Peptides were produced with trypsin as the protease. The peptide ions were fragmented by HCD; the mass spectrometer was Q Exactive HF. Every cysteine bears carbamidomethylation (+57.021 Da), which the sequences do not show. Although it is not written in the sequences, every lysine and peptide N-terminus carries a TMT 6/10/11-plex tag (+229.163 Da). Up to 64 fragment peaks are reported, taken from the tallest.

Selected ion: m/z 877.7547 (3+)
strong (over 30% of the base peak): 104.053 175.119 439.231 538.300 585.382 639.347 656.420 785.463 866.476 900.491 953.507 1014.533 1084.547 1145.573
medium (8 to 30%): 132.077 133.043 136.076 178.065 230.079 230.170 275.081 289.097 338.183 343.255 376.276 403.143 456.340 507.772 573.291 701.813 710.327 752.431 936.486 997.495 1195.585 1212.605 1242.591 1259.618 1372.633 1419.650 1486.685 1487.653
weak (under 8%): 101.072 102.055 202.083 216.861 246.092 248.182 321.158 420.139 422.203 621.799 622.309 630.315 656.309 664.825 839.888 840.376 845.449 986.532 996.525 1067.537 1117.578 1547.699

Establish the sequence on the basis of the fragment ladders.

Precursor record: m/z 877.7547 | charge 3+ | neutral mass 2630.242 Da.

y ions read from the C-terminal end; the starting point is water plus a proton (19.018):
y1 175.119: +156.101 = R
y2 338.183: +163.064 = Y
y3 439.231: +101.048 = T
y4 538.300: +99.069 = V
y5 639.347: +101.047 = T
y6 752.431: +113.084 = L/I
y7 866.476: +114.045 = N
y8 953.507: +87.031 = S
y9 1084.547: +131.040 = M
y10 1212.605: +128.058 = Q
y11 1372.633: +160.028 = C(+57.02)
y12 1486.685: +114.052 = N
Gap between the last y ion and the whole peptide (MH+): 1144.56 = a gap of unknown composition

b series from the N-terminal end, starting value H+ (1.007):
b1 343.255: +342.248 = L/I with the terminal +229.16
b2 456.340: +113.085 = L/I
b3 585.382: +129.042 = E
b4 656.420: +71.038 = A
b5 785.463: +129.043 = E
b6 900.491: +115.028 = D
b7 1014.533: +114.042 = N
b8 1145.573: +131.040 = M
b9 1259.618: +114.045 = N
b10 1419.650: +160.032 = C(+57.02)
b11 1547.699: +128.049 = Q

Peptide matched to the spectrum: LIEAEDNMNCQMSNITVTYR, computed mass 2630.234 Da. The steps do not tell L from I, so the letters chosen there are not shown by the ladders.

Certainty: almost certain
Ion assignments: 175.119: y1, 338.183: y2, 439.231: y3, 538.300: y4, 639.347: y5, 752.431: y6, 866.476: y7, 953.507: y8, 1084.547: y9, 1212.605: y10, 1372.633: y11, 1486.685: y12, 343.255: b1, 456.340: b2, 585.382: b3, 656.420: b4, 785.463: b5, 900.491: b6, 1014.533: b7, 1145.573: b8, 1259.618: b9, 1419.650: b10, 1547.699: b11, 321.158: y2-NH3, 422.203: y3-NH3, 936.486: y8-NH3, 1195.585: y10-NH3, 996.525: b7-H2O, 1242.591: b9-NH3, 986.532: a7, 1117.578: a8, 202.083: int(SN), 230.079: int(DN), 246.092: int(NM), 275.081: int(NC), 289.097: int(CQ), 403.143: int(NCQ), 420.139: int(CQM), 101.072: imm Q, 102.055: imm E, 104.053: imm M, 133.043: imm C(cam), 136.076: imm Y, 230.170: cleaved tag